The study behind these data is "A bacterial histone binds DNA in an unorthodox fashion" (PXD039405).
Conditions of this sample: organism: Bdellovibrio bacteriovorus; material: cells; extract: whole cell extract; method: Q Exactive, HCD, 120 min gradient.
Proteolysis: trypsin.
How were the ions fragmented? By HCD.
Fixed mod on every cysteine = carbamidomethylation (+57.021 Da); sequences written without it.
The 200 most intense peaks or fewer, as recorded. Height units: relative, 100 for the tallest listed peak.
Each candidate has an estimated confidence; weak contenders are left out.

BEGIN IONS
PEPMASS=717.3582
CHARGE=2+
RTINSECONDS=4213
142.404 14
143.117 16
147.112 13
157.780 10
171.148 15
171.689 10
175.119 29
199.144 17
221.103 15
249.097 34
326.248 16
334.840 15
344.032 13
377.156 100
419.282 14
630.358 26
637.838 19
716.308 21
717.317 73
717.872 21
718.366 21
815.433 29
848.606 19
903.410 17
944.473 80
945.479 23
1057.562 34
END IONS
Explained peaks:
175.119 → y1
221.103 → a2
249.097 → b2
377.156 → b3
630.358 → y6
815.433 → y8
944.473 → y9
945.479 → y9 13C
1057.562 → y10
Suggested sequence: [Gln->pyro-Glu]-QHQIEGQGVALDR
Confidence: almost certain
Other candidates: -
Mods: cyclisation to pyroglutamate on the N-terminus
Mass error: -2.8 ppm
Explained intensity: 52%
Backbone bonds with an ion: 6 of 12
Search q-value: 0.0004
Protein match: Carboxy-terminal processing protease (ctpA, Q6MNK9)
Residues: 367-379
Measured neutral mass: 1432.702 Da